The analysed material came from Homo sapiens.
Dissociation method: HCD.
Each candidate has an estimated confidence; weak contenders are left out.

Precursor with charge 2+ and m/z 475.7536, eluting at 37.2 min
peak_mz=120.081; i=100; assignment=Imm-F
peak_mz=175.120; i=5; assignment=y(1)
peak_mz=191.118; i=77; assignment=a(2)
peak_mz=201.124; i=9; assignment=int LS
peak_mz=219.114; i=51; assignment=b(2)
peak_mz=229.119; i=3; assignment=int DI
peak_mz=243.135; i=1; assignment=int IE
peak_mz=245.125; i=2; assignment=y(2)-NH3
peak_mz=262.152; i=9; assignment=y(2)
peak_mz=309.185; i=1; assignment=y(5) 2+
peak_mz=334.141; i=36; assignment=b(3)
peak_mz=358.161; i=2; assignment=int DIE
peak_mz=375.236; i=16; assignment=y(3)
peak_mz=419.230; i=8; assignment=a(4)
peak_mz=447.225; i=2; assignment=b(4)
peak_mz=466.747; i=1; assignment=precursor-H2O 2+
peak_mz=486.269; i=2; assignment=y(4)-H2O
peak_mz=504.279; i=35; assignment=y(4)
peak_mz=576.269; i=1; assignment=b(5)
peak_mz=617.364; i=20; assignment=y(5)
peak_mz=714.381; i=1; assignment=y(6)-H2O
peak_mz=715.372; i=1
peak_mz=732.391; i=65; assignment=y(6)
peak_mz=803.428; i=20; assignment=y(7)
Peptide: FADIELSR
Probability correct: 50%
Close rivals: FADIEISR (confidence 50%)
Precursor neutral mass: 949.493 Da